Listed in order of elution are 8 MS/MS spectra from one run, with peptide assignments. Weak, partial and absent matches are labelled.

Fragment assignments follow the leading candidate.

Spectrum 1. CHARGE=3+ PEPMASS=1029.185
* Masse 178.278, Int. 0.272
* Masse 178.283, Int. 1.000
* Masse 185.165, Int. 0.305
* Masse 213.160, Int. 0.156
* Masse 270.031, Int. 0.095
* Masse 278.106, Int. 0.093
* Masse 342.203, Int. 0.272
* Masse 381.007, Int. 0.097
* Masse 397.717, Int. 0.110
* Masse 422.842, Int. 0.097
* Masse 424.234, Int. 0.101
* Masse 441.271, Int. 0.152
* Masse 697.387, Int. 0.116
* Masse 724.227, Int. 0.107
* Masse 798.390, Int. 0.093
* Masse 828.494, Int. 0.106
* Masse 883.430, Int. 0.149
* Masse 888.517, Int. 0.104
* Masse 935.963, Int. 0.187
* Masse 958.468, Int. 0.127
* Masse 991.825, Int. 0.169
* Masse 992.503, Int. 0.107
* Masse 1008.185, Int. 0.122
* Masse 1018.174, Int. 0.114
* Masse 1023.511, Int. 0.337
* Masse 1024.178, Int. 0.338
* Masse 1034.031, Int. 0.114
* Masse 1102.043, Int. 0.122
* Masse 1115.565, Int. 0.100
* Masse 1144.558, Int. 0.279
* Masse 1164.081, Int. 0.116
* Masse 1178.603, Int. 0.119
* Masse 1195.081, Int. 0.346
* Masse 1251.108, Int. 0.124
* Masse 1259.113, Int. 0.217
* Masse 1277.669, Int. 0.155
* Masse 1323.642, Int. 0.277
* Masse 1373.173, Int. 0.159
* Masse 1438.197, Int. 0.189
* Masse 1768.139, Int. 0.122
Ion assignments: 1178.603 -> y10, 1277.669 -> y11 +V, 1144.558 -> y20++, 1195.081 -> y21++ +T, 1259.113 -> y22++ +Q, 958.468 -> y25+++ +EVQ, 213.160 -> b2 +LV, 342.203 -> b3 +E, 441.271 -> b4 +V, 697.387 -> b6 +QQ, 185.165 -> a2, 1023.511 -> prec-NH3+++
ID: LVEVQQTSAM[Oxidation]LTTFNEVDMTAVMNLRK (90%)
Modified residues: oxidation on M10
Matched intensity: 35%
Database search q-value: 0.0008
Residues the ladder does not order: L1-V2, S8-E16, D18-K27

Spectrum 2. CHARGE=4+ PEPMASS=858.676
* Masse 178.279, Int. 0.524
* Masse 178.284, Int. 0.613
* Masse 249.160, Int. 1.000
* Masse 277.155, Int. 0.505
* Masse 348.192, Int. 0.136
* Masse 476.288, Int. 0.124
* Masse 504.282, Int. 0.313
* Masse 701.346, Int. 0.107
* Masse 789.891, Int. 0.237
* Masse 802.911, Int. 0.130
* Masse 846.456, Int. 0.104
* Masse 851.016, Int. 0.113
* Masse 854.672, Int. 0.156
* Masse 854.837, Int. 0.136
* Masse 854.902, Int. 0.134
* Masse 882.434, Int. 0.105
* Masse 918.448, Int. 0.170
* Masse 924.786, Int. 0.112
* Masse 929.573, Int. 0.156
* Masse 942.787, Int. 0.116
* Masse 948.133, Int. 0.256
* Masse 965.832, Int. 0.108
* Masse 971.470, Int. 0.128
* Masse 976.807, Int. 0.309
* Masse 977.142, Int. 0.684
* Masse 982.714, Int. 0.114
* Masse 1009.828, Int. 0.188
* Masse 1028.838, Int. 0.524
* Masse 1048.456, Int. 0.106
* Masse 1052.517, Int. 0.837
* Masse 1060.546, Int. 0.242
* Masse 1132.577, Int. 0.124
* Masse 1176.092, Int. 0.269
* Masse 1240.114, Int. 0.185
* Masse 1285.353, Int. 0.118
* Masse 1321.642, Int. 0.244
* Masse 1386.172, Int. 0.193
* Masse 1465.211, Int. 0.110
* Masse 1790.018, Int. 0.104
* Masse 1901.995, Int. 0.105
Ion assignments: 1240.114 -> y21++, 1321.642 -> y22++ +Y, 976.807 -> y25+++ +SAQ, 1009.828 -> y26+++ +V, 1028.838 -> y27+++ +G, 1052.517 -> y28+++ +A, 277.155 -> b2 +YL, 348.192 -> b3 +A, 504.282 -> b5 +GV, 249.160 -> a2, 476.288 -> a5, 977.142 -> y25+++ 13C
ID: YLAGVSAQYESEVVYHNMKEDLEAQGIIFK (60%); else something unlisted (40%)

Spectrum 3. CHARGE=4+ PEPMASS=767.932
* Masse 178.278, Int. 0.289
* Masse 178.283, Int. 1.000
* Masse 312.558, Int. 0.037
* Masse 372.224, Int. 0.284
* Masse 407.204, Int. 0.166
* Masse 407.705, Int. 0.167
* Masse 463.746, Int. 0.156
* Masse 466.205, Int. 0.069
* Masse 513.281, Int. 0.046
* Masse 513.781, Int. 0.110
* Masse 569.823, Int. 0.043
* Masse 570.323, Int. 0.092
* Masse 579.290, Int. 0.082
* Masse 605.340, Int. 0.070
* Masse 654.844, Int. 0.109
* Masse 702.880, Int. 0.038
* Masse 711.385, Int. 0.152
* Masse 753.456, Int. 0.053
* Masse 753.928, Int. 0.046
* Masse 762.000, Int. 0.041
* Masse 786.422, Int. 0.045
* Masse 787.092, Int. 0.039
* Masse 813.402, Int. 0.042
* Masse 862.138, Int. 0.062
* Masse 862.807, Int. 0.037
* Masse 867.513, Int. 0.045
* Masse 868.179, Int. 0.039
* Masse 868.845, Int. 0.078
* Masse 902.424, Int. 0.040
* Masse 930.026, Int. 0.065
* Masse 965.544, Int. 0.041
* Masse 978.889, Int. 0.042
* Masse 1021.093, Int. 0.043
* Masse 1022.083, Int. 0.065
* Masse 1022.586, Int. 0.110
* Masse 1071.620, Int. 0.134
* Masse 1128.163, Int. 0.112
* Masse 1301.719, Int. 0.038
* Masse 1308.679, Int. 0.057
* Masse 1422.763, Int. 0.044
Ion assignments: no ion series assigned
ID: unidentified

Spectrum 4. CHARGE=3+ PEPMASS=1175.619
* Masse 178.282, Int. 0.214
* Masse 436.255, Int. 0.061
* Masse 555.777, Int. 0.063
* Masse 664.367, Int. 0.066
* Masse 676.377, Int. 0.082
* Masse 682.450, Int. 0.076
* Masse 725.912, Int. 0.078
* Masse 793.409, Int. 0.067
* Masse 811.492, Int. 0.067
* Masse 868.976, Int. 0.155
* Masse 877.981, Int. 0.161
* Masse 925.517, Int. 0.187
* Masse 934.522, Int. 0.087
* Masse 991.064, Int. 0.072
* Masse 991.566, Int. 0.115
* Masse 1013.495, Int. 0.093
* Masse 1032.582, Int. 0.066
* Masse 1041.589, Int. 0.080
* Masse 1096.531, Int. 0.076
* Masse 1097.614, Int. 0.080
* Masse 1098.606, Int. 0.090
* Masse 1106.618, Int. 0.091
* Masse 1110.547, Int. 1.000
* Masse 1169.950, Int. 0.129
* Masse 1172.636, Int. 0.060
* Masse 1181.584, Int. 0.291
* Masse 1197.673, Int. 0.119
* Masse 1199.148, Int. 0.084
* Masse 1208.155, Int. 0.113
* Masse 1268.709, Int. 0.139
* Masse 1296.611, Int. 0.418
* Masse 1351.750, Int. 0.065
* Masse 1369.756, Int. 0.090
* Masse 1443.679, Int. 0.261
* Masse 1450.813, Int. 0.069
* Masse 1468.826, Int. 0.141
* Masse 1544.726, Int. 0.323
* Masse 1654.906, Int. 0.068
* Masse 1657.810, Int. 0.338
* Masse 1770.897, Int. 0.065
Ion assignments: no ion series assigned
ID: unidentified

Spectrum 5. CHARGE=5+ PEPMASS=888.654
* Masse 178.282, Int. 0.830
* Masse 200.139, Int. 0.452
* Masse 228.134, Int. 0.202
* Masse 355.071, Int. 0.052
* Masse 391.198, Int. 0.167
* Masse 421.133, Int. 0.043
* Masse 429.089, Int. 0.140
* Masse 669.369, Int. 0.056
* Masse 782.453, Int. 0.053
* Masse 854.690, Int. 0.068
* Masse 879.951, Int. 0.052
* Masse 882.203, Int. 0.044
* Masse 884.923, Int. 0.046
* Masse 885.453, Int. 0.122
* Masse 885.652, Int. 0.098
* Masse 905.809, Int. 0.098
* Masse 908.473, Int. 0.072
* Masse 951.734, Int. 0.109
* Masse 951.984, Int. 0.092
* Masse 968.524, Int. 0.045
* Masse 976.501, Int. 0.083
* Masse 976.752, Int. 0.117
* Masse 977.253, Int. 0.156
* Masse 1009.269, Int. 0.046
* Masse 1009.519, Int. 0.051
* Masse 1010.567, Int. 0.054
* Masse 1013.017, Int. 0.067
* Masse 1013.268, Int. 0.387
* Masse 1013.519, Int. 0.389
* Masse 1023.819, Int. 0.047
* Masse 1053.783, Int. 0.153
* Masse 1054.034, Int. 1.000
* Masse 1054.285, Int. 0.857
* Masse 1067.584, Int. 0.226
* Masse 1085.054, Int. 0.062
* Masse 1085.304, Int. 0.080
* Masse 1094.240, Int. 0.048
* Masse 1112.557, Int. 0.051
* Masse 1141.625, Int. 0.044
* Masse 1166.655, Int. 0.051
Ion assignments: 669.369 -> y6, 782.453 -> y7 +L, 1010.567 -> y9 +EV, 1067.584 -> y10 +G, 1166.655 -> y11 +V, 228.134 -> b2 +NL, 391.198 -> b3 +Y, 200.139 -> a2
ID: NLYFVC[+71.0371]LTHFSETVDGYVAFKPINLDNTVGEVLSQHGLK (60%); else something unlisted (40%)

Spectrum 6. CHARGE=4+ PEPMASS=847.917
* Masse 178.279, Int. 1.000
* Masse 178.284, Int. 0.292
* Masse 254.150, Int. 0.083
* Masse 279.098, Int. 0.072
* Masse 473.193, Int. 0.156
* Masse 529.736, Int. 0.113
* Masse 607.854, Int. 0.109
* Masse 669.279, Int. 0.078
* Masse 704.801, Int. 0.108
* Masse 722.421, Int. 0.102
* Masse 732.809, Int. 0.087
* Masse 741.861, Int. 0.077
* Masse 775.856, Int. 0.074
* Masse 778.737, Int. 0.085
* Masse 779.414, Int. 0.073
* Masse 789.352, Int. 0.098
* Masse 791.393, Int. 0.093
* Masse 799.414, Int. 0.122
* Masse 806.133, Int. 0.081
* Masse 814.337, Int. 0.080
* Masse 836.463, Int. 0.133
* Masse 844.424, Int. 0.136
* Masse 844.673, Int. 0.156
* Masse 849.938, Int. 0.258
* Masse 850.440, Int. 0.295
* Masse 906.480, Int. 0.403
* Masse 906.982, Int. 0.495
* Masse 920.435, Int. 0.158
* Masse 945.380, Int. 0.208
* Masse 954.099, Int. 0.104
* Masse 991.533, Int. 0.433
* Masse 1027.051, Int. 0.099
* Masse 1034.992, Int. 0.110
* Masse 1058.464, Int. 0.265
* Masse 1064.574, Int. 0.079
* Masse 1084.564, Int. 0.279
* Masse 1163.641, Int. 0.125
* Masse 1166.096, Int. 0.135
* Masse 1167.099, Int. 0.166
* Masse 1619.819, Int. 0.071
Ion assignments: 722.421 -> y6, 836.463 -> y7 +N, 1064.574 -> y9 +EV, 1163.641 -> y10 +V, 799.414 -> y14++, 849.938 -> y15++ +T, 906.480 -> y16++ +I, 991.533 -> y18++ +GI, 1027.051 -> y19++ +A, 1084.564 -> y20++ +D, 1166.096 -> y21++ +Y, 814.337 -> b7, 945.380 -> b8 +M, 473.193 -> b8++, 1058.464 -> b9 +L, 529.736 -> b9++, 732.809 -> b13++, 789.352 -> b14++ +I, 279.098 -> int. YD, 850.440 -> y15++ 13C, 906.982 -> y16++ 13C
ID: ESHLAM[Oxidation]EMLYDAGIITSAEFVEVNPILDHK (85%); else something unlisted (15%)
Modified residues: oxidation on M6
Matched intensity: 57%
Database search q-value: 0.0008
Residues the ladder does not order: E1-E7, S17-F20, E22-V23, P25-K30

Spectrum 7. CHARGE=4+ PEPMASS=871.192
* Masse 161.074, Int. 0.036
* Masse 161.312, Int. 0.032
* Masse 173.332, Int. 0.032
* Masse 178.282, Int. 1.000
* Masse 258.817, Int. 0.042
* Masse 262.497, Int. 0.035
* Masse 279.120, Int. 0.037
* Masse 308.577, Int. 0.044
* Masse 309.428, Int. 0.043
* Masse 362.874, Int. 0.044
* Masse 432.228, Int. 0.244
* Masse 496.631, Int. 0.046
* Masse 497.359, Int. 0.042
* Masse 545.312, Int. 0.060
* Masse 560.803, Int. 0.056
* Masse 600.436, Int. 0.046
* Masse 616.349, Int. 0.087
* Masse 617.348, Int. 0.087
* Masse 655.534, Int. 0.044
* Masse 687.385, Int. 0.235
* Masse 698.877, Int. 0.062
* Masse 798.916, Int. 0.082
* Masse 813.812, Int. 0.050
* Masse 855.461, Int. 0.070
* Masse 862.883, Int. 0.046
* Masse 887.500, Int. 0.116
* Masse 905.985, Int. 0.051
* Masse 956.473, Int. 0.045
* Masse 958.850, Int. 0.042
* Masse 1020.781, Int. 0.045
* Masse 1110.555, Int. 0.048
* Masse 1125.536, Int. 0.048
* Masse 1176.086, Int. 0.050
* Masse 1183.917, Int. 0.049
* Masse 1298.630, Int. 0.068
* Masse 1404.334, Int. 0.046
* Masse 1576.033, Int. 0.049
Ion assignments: 432.228 -> y4, 545.312 -> y5 +L, 616.349 -> y6 +A, 687.385 -> y7 +A, 887.500 -> y9 +SI, 560.803 -> b10++, 617.348 -> b11++ +I, 698.877 -> b12++ +Y, 798.916 -> b14++ +AE, 855.461 -> b15++ +L, 905.985 -> b16++ +T
ID: KHDVIVLADEIYAELTYDEEFTSIAALPGMK (90%)
Modified residues: none
Matched intensity: 35%
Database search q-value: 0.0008
Residues the ladder does not order: K1-E10, A13-E14, Y17-T22, S23-I24, P28-K31

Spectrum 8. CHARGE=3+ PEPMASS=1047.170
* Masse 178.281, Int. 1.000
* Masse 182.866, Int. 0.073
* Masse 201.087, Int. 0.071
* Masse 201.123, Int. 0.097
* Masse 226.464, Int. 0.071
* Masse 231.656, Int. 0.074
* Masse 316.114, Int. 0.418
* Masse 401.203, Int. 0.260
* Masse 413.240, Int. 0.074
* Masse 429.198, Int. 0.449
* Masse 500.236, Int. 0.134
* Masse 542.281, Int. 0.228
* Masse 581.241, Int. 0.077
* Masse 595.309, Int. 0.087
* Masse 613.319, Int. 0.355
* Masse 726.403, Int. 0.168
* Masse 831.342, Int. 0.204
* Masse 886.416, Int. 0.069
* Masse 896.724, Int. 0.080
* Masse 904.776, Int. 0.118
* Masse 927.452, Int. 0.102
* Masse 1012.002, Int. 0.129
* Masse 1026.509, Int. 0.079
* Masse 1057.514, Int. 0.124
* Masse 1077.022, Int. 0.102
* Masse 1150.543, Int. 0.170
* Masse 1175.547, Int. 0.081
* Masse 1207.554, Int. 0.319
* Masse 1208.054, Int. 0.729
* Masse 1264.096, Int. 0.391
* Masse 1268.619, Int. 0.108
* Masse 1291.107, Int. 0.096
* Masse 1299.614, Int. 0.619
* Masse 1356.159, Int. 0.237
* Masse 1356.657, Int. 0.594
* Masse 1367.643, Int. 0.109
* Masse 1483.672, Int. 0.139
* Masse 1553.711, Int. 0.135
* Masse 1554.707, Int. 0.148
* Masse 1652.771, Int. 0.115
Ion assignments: 831.342 -> y7, 1057.514 -> y9 +LI, 1367.643 -> y11 +YF, 1553.711 -> y13 +AD, 1652.771 -> y14 +V, 1012.002 -> y18++, 1207.554 -> y21++ +DM[+15.9949]E, 1264.096 -> y22++ +L, 1299.614 -> y23++ +A, 1356.159 -> y24++ +L, 201.087 -> b2 +AE, 316.114 -> b3 +D, 429.198 -> b4 +I, 542.281 -> b5 +L, 613.319 -> b6 +A, 726.403 -> b7 +L, 1175.547 -> y21-CH4SO++, 1291.107 -> y23-NH3++, 595.309 -> b6-H2O, 401.203 -> a4, 201.123 -> int. IS, 413.240 -> int. DILA, 1208.054 -> y21++ 13C, 1356.657 -> y24++ 13C, 1554.707 -> y13 13C
ID: AEDILALDM[+15.9949]EGISLVADYFLIC[+71.0371]HGNSDK (90%)

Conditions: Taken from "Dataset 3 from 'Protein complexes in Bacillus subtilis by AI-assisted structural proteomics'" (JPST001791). Origin (species): Bacillus subtilis subsp. subtilis str. 168. The sample: strain: 168; material: cells, soluble proteome; treatment: in-cell crosslinking with DSSO; extract: crosslinked peptides enriched by cation exchange and size exclusion chromatography. Digestion: trypsin. The peptides were measured on Orbitrap Fusion Lumos.